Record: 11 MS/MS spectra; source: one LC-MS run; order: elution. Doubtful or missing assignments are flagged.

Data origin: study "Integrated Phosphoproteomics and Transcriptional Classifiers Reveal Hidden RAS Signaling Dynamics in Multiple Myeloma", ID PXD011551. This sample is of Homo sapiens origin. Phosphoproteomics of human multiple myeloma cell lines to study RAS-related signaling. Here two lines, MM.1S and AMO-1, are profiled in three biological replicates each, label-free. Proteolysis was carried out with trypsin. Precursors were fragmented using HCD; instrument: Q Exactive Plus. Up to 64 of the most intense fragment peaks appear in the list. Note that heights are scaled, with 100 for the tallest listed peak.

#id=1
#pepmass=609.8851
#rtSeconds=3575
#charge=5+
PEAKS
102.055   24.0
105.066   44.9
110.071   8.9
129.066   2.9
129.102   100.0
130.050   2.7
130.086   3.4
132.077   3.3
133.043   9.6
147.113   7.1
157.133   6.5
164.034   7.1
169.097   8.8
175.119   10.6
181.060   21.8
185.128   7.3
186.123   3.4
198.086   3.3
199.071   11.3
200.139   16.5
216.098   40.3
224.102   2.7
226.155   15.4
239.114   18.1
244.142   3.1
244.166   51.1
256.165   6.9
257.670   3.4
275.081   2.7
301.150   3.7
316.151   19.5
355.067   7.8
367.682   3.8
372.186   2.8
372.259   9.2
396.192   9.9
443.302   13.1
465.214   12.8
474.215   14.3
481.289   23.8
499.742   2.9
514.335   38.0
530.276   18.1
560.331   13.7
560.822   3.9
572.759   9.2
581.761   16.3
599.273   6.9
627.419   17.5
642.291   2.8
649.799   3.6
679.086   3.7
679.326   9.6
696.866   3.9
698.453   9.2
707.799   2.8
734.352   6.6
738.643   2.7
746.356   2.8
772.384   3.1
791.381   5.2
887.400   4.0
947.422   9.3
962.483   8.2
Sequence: SQPVREHDGSS(ph)PGNTGKENC(cam)EALAAKPK picked at isotope +1
P(correct): 0.70
Other possibilities: SQPVREHDGS(ph)SPGNTGKENC(cam)EALAAKPK picked at isotope +1 (0.15)
What each peak is, taking the likeliest candidate:
- 102.06: imm. E
- 110.07: imm. H
- 129.10: y1-H2O
- 130.09: y1-NH3
- 133.04: imm. C(cam)
- 147.11: y1
- 198.09: b2-H2O
- 199.07: b2-NH3
- 216.10: b2
- 226.16: y2-H2O
- 244.17: y2
- 256.17: int ALA
- 257.67: y5++
- 372.19: int KEN
- 372.26: y3
- 443.30: y4
- 481.29: int QPVR
- 514.34: y5
- 581.76: b11-H3PO4++
- 627.42: y6
- 698.45: y7
- 707.80: b13++
- 734.35: int PVREHD

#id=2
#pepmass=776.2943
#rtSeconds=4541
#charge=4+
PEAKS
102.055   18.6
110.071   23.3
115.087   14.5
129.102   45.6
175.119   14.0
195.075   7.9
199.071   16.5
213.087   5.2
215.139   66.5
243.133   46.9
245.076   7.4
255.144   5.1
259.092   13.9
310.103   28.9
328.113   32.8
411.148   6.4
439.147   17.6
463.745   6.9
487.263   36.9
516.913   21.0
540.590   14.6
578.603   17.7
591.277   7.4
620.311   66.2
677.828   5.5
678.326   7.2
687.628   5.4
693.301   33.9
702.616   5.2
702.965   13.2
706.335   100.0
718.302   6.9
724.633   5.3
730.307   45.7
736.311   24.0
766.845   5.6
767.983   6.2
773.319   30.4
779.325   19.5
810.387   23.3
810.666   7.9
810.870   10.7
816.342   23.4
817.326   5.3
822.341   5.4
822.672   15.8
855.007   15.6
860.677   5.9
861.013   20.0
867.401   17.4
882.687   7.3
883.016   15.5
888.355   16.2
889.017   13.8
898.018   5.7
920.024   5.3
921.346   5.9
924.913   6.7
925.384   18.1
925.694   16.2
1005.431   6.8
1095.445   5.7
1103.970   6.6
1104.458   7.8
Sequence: IET(ph)DEEES(ph)C(cam)DNAHGDANQPARDSQPR picked at isotope +1
P(correct): 0.95
Modifications: phosphorylation on T3, phosphorylation on S8 and carbamidomethylation on C9 | Matched intensity: 47% | Cleavages seen: 12 of 25 | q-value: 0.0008 | Stretches of unproven order: I1-E2, T3-D4, E5-C9, A16-Q18, P19-D22, S23-P25
What each peak is:
- 102.06: imm. E
- 110.07: imm. H
- 175.12: y1
- 215.14: a2
- 243.13: b2
- 245.08: int DE
- 255.14: y2-NH3
- 259.09: int EE
- 463.75: y8++
- 487.26: y4
- 516.91: y14+++
- 540.59: y15+++
- 578.60: y16+++
- 620.31: y11++
- 677.83: y12++
- 678.33: y12++ isotope
- 706.34: y13++
- 810.39: y15++
- 855.01: y22+++
- 867.40: y16++
- 924.91: y17++
- 1103.97: y20-H3PO4++

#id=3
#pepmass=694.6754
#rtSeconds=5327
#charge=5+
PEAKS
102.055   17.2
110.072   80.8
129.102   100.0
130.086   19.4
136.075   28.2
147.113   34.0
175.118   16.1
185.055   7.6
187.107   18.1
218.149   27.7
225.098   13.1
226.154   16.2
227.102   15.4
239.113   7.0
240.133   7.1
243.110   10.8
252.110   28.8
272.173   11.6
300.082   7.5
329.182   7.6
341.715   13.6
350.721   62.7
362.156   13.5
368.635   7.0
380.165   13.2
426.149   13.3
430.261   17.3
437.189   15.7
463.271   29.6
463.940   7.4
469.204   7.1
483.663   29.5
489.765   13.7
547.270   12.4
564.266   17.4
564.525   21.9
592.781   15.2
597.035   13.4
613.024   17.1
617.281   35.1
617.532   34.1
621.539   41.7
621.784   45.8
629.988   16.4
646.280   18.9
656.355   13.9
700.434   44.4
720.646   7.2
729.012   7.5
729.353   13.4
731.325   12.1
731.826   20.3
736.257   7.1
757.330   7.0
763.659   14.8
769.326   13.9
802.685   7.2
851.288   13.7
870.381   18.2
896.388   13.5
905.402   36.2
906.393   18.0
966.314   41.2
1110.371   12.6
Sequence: HNQGDS(ph)DDDVEETHPMDGNDSDYDPKKEAK picked at isotope +1
P(correct): 0.90
Modifications: phosphorylation on S6 | Matched intensity: 55% | Cleavages seen: 9 of 29 | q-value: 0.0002 | Stretches of unproven order: H1-N2, D5-V10, E11-H14, P15-D22, Y23-D24, P25-E28
What each peak is:
- 102.06: imm. E
- 110.07: imm. H
- 129.10: y1-H2O
- 130.09: y1-NH3
- 136.08: imm. Y
- 147.11: y1
- 218.15: y2
- 226.15: int PK
- 239.11: int TH
- 243.11: int NQ
- 252.11: b2
- 329.18: y3-H2O
- 341.72: y6-H2O++
- 350.72: y6++
- 362.16: b3-H2O
- 368.64: b7-H3PO4++
- 380.17: b3
- 426.15: b8-H3PO4++
- 437.19: b4
- 483.66: b9-H3PO4++
- 489.77: y8++
- 700.43: y6
- 736.26: b7-H3PO4
- 769.33: y20+++
- 851.29: b8-H3PO4
- 896.39: y16-H2O++
- 905.40: y16++
- 966.31: b9-H3PO4

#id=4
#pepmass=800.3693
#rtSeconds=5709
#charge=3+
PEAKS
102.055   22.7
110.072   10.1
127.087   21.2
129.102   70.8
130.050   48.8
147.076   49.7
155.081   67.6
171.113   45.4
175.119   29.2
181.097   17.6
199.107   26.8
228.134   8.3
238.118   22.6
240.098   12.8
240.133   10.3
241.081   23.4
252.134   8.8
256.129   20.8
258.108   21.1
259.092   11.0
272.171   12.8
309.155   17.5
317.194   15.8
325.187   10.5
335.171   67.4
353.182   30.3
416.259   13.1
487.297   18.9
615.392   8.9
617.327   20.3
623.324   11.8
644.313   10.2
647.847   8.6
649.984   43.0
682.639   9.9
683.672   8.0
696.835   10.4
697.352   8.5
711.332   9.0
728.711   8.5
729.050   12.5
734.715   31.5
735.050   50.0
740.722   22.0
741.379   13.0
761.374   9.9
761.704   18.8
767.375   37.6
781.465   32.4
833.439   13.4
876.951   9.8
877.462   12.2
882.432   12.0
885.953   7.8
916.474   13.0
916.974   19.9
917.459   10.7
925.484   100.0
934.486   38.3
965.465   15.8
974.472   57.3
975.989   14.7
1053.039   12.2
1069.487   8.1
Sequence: PGPTPSGTNVGSSGRS(ph)PS(ph)KAVAAR picked at isotope +1
P(correct): 0.70
Other possibilities: PGPTPSGTNVGS(ph)SGRSPS(ph)KAVAAR picked at isotope +1 (0.10); PGPTPSGTNVGSS(ph)GRSPS(ph)KAVAAR picked at isotope +1 (0.10)
What each peak is, taking the likeliest candidate:
- 127.09: a2
- 155.08: b2
- 175.12: y1
- 238.12: int GPT-H2O
- 252.13: b3
- 256.13: int GPT
- 317.19: y3
- 325.19: a4
- 335.17: b4-H2O
- 353.18: b4
- 416.26: y4
- 487.30: y5
- 615.39: y6
- 696.84: y14-H3PO4++
- 767.38: precursor-H3PO4+++
- 781.47: y8-H3PO4
- 882.43: y18-H3PO4++
- 965.47: b11
- 974.47: y20-H3PO4++

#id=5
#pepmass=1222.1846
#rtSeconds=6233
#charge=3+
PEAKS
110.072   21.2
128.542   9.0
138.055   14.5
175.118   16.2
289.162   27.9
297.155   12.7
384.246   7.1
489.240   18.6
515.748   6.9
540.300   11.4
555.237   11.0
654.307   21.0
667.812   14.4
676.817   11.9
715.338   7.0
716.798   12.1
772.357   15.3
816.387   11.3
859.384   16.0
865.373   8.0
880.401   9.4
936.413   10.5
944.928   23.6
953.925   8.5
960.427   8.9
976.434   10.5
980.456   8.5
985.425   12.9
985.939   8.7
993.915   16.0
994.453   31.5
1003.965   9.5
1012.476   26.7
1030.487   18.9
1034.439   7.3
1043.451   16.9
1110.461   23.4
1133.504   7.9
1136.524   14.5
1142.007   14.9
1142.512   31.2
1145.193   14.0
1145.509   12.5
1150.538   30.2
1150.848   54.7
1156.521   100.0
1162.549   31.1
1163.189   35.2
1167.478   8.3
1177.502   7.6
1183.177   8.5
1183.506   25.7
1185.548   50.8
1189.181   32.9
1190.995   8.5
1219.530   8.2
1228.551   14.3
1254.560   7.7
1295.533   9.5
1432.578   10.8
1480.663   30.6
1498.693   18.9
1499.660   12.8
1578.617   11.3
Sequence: ARRSS(ph)EEVDGQHPAQEEVPES(ph)PQTSGPEAENR picked at isotope +1
P(correct): 0.55
Other possibilities: ARRS(ph)SEEVDGQHPAQEEVPES(ph)PQTSGPEAENR picked at isotope +1 (0.40)
What each peak is, taking the likeliest candidate:
- 110.07: imm. H
- 175.12: y1
- 289.16: y2
- 297.16: int PAQ
- 384.25: b3
- 489.24: y4
- 540.30: b5-H3PO4
- 555.24: int PAQEE
- 654.31: int PAQEEV
- 667.81: b12-H3PO4++
- 715.34: y6
- 716.80: b12++
- 772.36: y7
- 859.38: y8
- 880.40: b16-H3PO4++
- 944.93: b17-H3PO4++
- 960.43: y9
- 993.92: b17++
- 994.45: b18-H3PO4++
- 1012.48: b9-H3PO4
- 1034.44: b18-H2O++
- 1043.45: b18++
- 1110.46: b9
- 1167.48: b10
- 1185.55: y11
- 1189.18: precursor-H3PO4+++
- 1191.00: b21-H3PO4++
- 1228.55: y23-H3PO4++
- 1254.56: y12-H3PO4
- 1295.53: b11
- 1432.58: b12
- 1480.66: y14-H3PO4

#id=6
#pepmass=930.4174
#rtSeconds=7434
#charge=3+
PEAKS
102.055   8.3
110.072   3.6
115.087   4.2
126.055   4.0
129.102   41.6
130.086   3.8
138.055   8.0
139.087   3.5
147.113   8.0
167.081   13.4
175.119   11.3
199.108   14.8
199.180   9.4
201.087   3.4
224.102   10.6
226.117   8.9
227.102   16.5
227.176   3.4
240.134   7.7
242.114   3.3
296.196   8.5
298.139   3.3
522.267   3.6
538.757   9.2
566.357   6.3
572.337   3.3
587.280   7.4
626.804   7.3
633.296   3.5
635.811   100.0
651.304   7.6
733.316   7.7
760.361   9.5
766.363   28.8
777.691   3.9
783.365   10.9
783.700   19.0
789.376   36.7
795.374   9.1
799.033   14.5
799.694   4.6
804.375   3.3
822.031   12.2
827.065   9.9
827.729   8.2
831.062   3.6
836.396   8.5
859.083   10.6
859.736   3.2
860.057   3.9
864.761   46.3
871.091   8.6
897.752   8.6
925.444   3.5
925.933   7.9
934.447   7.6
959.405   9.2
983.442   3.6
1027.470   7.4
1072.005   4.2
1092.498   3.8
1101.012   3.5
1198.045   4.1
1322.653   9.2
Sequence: IIS(ph)PGSSTPSSTRS(ph)PPPGRDESYPR picked at isotope +1
P(correct): 0.70
Other possibilities: IIS(ph)PGSSTPS(ph)STRSPPPGRDESYPR picked at isotope +1 (0.05); IIS(ph)PGSSTPSS(ph)TRSPPPGRDESYPR picked at isotope +1 (0.05)
What each peak is, taking the likeliest candidate:
- 102.06: imm. E
- 175.12: y1
- 199.18: a2
- 224.10: int PGS-H2O
- 227.18: b2
- 242.11: int PGS
- 296.20: b3-H3PO4
- 522.27: y4
- 538.76: y9++
- 587.28: y10++
- 626.80: y11-H2O++
- 633.30: y5-H2O
- 635.81: y11++
- 651.30: y5
- 934.45: y17-H3PO4++
- 983.44: y17++
- 1072.01: y20-H3PO4++
- 1198.05: y22++

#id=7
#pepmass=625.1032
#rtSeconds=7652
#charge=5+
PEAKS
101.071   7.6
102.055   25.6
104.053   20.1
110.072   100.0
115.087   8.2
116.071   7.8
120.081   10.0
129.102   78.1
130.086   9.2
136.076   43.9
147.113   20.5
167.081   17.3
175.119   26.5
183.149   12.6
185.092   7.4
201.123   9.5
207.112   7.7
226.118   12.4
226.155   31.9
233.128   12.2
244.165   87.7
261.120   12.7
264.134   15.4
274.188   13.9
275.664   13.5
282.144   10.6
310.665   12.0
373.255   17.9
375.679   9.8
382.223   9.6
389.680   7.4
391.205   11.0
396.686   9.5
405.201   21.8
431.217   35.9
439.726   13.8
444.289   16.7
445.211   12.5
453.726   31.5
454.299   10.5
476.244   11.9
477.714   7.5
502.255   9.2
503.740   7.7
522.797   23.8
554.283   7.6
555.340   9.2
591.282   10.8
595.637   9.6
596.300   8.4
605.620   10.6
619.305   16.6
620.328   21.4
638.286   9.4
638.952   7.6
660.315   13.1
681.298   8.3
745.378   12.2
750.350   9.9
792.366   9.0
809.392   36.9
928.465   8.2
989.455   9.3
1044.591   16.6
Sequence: KYREYS(ph)PPYAPSHQQYPPSHATPLPK picked at isotope +2
P(correct): 0.90
Modifications: phosphorylation on S6 | Matched intensity: 63% | Cleavages seen: 9 of 25 | Stretches of unproven order: K1-Y9, P11-Q15, P17-S19, H20-A21, P23-L24
What each peak is:
- 101.07: imm. Q
- 102.06: imm. E
- 110.07: imm. H
- 129.10: y1-H2O
- 130.09: y1-NH3
- 136.08: imm. Y
- 147.11: y1
- 167.08: int PS-H2O
- 185.09: int PS
- 226.16: y2-H2O
- 233.13: int PY-CO
- 244.17: y2
- 261.12: int PY
- 264.13: int PPS-H2O
- 282.14: int PPS
- 382.22: y7++
- 405.20: b6-H3PO4++
- 453.73: b7-H3PO4++
- 454.30: y4
- 502.26: b8-H3PO4++
- 522.80: y10++
- 555.34: y5
- 591.28: int PPSHAT
- 595.64: y16+++
- 619.31: b10-H3PO4++
- 638.29: b15+++
- 809.39: b6-H3PO4
- 928.47: y17++
- 989.46: b16-H3PO4++
- 1044.59: y10

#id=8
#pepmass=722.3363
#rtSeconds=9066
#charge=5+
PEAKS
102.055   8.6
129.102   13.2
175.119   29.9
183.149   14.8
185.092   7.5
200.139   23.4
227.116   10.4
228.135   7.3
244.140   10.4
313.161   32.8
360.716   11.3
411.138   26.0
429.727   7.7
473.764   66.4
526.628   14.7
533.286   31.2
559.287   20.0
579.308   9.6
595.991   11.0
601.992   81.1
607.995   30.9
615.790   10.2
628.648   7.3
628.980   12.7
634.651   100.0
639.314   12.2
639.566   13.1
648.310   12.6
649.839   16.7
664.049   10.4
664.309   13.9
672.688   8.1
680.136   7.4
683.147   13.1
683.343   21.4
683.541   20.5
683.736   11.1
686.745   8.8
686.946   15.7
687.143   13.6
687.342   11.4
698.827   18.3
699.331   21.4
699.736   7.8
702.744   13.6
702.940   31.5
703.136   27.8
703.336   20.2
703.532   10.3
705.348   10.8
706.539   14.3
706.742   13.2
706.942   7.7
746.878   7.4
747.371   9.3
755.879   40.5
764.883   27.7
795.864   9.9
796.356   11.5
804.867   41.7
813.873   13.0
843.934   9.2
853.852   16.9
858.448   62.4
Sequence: SRS(ph)PITTNHRPS(ph)PDPEQRPLRS(ph)PLDNMIR
P(correct): 0.80
What each peak is:
- 102.06: imm. E
- 175.12: y1
- 227.12: b2-NH3
- 244.14: b2
- 313.16: b3-H3PO4
- 411.14: b3
- 429.73: y7++
- 533.29: y4
- 559.29: y13+++
- 615.79: b10++
- 634.65: y15+++
- 639.31: y10-NH3++
- 648.31: y5
- 664.31: b11++
- 687.34: y11-H2O++
- 698.83: b12-H3PO4++
- 699.33: b12-H3PO4++ isotope
- 702.74: precursor-H3PO4^5
- 702.94: precursor-H3PO4^5 isotope
- 703.14: precursor-H3PO4^5 2nd isotope
- 703.34: precursor-H3PO4^5 3rd isotope
- 705.35: y17+++
- 804.87: b14-H3PO4++
- 853.85: b14++
- 858.45: y7

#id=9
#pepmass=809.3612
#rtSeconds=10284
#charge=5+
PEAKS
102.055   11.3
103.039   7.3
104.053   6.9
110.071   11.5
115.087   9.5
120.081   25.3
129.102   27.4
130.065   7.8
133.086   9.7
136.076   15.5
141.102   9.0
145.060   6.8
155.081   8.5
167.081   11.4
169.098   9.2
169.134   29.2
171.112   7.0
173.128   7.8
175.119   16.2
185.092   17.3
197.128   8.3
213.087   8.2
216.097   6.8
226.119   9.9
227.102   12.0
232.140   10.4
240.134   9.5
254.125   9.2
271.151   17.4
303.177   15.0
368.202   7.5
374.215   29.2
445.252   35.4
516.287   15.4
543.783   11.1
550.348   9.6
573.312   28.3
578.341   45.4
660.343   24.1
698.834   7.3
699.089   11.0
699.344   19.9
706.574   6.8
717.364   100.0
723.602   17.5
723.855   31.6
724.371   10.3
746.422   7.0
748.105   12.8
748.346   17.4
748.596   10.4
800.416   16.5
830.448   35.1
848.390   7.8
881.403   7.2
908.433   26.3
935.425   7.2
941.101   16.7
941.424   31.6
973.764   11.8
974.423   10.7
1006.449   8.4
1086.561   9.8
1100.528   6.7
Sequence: NRPPLPAGTNSKGPPDFS(ph)S(ph)DEEREPT(ph)PVLGSGAAAAGR
P(correct): 0.40
Other possibilities: NRPPLPAGTNS(ph)KGPPDFS(ph)SDEEREPT(ph)PVLGSGAAAAGR (0.10); NRPPLPAGTNS(ph)KGPPDFSS(ph)DEEREPT(ph)PVLGSGAAAAGR (0.10); NRPPLPAGT(ph)NS(ph)KGPPDFSSDEEREPT(ph)PVLGSGAAAAGR (0.05)
What each peak is, taking the likeliest candidate:
- 102.06: imm. E
- 120.08: imm. F
- 141.10: int PA-CO
- 145.06: int GS
- 155.08: int GP
- 169.10: int PA
- 169.13: int PV-CO
- 171.11: int LG
- 175.12: y1
- 185.09: int PD-CO
- 197.13: int PV
- 213.09: int PD
- 216.10: int TN
- 226.12: int PAG
- 227.10: int EP
- 232.14: y2
- 254.13: b2-NH3
- 271.15: b2
- 303.18: y3
- 368.20: b3
- 374.22: y4
- 445.25: y5
- 516.29: y6
- 550.35: a5
- 573.31: y7
- 578.34: b5
- 660.34: y8
- 717.36: y9
- 800.42: b16++
- 830.45: y10

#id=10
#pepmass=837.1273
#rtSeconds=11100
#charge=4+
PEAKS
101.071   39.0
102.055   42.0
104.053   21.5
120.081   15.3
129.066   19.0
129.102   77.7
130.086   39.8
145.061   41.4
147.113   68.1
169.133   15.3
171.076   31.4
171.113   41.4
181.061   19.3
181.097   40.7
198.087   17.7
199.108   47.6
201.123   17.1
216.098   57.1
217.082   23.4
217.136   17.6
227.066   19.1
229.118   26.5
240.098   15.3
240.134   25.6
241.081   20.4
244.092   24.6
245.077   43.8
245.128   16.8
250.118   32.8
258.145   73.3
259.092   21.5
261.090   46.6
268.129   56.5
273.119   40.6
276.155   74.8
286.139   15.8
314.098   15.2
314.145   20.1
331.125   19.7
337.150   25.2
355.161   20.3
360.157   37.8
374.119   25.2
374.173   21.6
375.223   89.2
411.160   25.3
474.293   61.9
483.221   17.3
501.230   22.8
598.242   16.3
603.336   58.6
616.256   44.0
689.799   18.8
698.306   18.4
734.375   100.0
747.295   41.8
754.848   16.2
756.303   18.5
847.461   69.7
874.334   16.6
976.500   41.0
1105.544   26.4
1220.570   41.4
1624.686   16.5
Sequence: SGAGSS(ph)PETKEQNSALPTSSQDEELMEVVEK picked at isotope +1
P(correct): 0.65
Other possibilities: SGAGSSPETKEQNS(ph)ALPTSSQDEELMEVVEK picked at isotope +1 (0.15); SGAGSSPET(ph)KEQNSALPTSSQDEELMEVVEK picked at isotope +1 (0.15)
What each peak is, taking the likeliest candidate:
- 101.07: imm. Q
- 102.06: imm. E
- 104.05: imm. M
- 129.07: int GA
- 129.10: y1-H2O
- 130.09: y1-NH3
- 145.06: b2
- 147.11: y1
- 171.11: int PT-CO
- 181.10: int PT-H2O
- 198.09: b3-H2O
- 199.11: int PT
- 201.12: int EV-CO
- 216.10: b3
- 217.08: int DE-CO
- 227.07: int DE-H2O
- 229.12: int EV
- 241.08: int EE-H2O
- 244.09: int QD
- 245.08: int DE
- 258.15: y2-H2O
- 259.09: int EE
- 261.09: int ME
- 268.13: int PTS-H2O
- 273.12: b4
- 276.16: y2
- 286.14: int PTS
- 331.13: int SQD
- 360.16: int MEV
- 374.12: int DEE
- 374.17: int ELM
- 375.22: y3
- 474.29: y4
- 501.23: int PTSSQ
- 603.34: y5
- 616.26: int PTSSQD
- 734.38: y6
- 747.30: b15-H2O++
- 756.30: b15++
- 847.46: y7
- 976.50: y8
- 1105.54: y9
- 1220.57: y10
- 1624.69: b16

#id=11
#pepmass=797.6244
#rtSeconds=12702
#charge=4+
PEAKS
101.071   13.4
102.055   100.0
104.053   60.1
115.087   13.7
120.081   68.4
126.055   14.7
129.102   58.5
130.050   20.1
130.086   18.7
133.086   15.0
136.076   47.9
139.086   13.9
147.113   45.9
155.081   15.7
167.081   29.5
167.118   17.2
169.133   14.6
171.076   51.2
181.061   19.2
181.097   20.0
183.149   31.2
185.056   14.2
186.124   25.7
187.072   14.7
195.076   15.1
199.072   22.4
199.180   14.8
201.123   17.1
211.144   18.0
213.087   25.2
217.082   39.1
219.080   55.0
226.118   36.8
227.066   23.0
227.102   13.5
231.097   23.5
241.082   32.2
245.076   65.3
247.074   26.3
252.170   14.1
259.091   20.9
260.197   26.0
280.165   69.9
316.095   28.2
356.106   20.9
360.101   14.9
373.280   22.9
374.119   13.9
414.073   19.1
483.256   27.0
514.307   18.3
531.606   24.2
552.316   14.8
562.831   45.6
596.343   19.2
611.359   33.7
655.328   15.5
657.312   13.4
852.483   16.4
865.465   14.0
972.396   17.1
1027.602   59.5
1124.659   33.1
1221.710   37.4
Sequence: DMS(ph)PLSETEMALGKDVT(ph)PPPETEVVLIK picked at isotope +1
P(correct): 0.85
Modifications: phosphorylation on S3 and phosphorylation on T17 | Matched intensity: 41% | Cleavages seen: 8 of 27 | Stretches of unproven order: D1-M2, P4-T17, P20-V25
What each peak is:
- 102.06: imm. E
- 104.05: imm. M
- 129.10: y1-H2O
- 130.09: y1-NH3
- 147.11: y1
- 219.08: a2
- 247.07: b2
- 260.20: y2
- 316.10: b3-H3PO4
- 373.28: y3
- 414.07: b3
- 514.31: y9++
- 562.83: y10++
- 611.36: y11++
- 655.33: int PETEVV
- 657.31: int PLSETE
- 852.48: y16-H3PO4++
- 972.40: b9-H3PO4
- 1027.60: y9
- 1124.66: y10
- 1221.71: y11